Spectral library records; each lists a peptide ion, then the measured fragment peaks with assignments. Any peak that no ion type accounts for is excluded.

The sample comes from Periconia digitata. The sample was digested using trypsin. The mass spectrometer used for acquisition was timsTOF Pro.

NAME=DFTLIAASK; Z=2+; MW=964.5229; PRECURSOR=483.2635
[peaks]
mz[235.103] = 168 <a2>
mz[305.176] = 44 <y3>
mz[328.219] = 14 <internal-TLI>
mz[364.146] = 54 <b3>
mz[376.216] = 89 <y4>
mz[459.220] = 22 <b4-H2O>
mz[474.760] = 13 <p-NH3^2>
mz[477.228] = 40 <b4>
mz[489.298] = 303 <y5>
mz[572.299] = 18 <b5-H2O>
mz[584.380] = 22 <y6-H2O>
mz[602.381] = 435 <y6>
mz[643.335] = 21 <b6-H2O>
mz[685.420] = 17 <y7-H2O>
mz[703.430] = 1000 <y7>
mz[714.386] = 31 <b7-H2O>
mz[801.418] = 25 <b8-H2O>
mz[850.506] = 16 <y8>
Confidence: almost certain

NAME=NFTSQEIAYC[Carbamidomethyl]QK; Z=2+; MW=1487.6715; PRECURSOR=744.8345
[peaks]
mz[234.119] = 79 <a2>
mz[262.114] = 57 <b2>
mz[345.139] = 34 <internal-SQE>
mz[363.165] = 75 <b3>
mz[432.184] = 39 <b4-H2O>
mz[435.198] = 235 <y3>
mz[450.205] = 54 <b4>
mz[578.252] = 55 <b5>
mz[598.258] = 325 <y4>
mz[605.271] = 30 <y10-H2O^2>
mz[669.296] = 642 <y5>
mz[687.820] = 40 <y11^2>
mz[690.265] = 183 <b6-NH3>
mz[707.288] = 220 <b6>
mz[782.383] = 496 <y6>
mz[802.363] = 67 <b7-H2O>
mz[820.383] = 173 <b7>
mz[873.401] = 79 <b8-H2O>
mz[891.406] = 105 <b8>
mz[893.424] = 30 <y7-H2O>
mz[911.425] = 530 <y7>
mz[1022.450] = 64 <y8-NH3>
mz[1039.481] = 179 <y8>
mz[1108.498] = 36 <y9-H2O>
mz[1126.513] = 774 <y9>
mz[1210.548] = 121 <y10-NH3>
mz[1227.556] = 1000 <y10>
mz[1488.671] = 650 <p>
Confidence: almost certain

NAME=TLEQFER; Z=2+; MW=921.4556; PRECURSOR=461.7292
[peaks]
mz[215.136] = 25 <b2>
mz[344.180] = 13 <b3>
mz[451.224] = 82 <y3>
mz[561.278] = 12 <y4-H2O>
mz[562.260] = 30 <y4-NH3>
mz[579.283] = 262 <y4>
mz[690.313] = 80 <y5-H2O>
mz[708.325] = 1000 <y5>
mz[821.416] = 76 <y6>
Confidence: highly likely